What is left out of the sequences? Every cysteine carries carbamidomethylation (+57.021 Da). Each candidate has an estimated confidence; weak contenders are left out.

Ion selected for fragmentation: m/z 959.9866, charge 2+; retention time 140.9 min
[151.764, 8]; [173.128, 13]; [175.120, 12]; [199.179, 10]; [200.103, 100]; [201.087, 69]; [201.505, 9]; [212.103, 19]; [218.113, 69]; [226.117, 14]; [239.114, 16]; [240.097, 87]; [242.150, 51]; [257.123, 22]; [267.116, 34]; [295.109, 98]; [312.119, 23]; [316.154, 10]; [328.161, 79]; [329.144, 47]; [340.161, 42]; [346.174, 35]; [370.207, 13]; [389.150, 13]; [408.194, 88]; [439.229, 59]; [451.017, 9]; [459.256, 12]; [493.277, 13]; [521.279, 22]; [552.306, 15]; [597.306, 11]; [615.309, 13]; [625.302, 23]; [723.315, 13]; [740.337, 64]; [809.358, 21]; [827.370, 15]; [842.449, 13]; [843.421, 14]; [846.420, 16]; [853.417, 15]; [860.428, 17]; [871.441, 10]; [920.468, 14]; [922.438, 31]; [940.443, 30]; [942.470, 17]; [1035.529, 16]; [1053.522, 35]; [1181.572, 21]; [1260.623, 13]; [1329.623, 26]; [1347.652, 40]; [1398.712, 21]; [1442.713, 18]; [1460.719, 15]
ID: YMLLPNQVWDSIIQQA
Confidence: high
Next best: none in contention
Mods: none
Chemical formula: C88H135N21O25S
Theoretical neutral mass: 1917.9659 Da
Mass error: -3.8 ppm
Matched intensity: 61%
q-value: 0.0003
Cleavage: one end was not made by the enzyme
Order not fixed by the main ion series: Y1-M2, P5-Q7, V8-D10, Q15-A16
Explained peaks:
200.103	y2-H2O
201.087	y2-NH3
218.113	y2
267.116	a2
295.109	b2
328.161	y3-H2O
329.144	y3-NH3
340.161	internal PNQ
346.174	y3
370.207	internal IQQ
408.194	b3
439.229	internal PNQV
459.256	y4
521.279	b4
740.337	internal PNQVWD
843.421	b7-NH3
860.428	b7
942.470	b8-NH3
1260.623	b10
1329.623	b11-H2O
1347.652	b11
1398.712	y12
1442.713	b12-H2O
1460.719	b12

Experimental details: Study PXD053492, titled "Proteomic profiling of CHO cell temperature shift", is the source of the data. The sample analysed here came from Cricetulus griseus. Experimental condition: strain: CHO-K1 (monoclonal antibody producing); material: cells; medium: SFM-II; treatment: temperature shift to 31 °C. Peptides were produced with trypsin as the protease. How were the spectra acquired? On Orbitrap Eclipse, using HCD.